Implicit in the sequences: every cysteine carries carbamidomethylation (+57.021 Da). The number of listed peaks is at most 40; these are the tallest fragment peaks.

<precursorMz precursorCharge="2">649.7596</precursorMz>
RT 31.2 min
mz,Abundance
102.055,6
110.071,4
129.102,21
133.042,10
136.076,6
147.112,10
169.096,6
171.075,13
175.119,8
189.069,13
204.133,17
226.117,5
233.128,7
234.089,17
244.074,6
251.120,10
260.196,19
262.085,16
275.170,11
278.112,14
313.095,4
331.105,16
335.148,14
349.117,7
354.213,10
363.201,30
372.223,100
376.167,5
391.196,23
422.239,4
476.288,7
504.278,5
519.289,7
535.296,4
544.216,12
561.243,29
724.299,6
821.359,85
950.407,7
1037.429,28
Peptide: CTSEPYPECR (almost certain, 99%)
PTMs: only the fixed ones
Share of listed intensity explained: 44%
Measured neutral mass: 1297.505 Da
Residues whose order the peaks leave open: C1-T2, P7-E8
Peak identities: 175.119 [y1]; 335.148 [y2]; 561.243 [y4]; 724.299 [y5]; 821.359 [y6]; 950.407 [y7]; 1037.429 [y8]; 262.085 [b2]; 349.117 [b3]; 544.216 [y4-NH3]; 244.074 [b2-H2O]; 331.105 [b3-H2O]; 133.042 [a1]; 234.089 [a2]; 102.055 [immonium E]; 136.076 [immonium Y]

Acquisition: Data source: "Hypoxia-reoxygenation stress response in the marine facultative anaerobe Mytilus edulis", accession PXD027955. Source species: Mytilus edulis. Proteins were cut into peptides with trypsin. The data come from Q Exactive.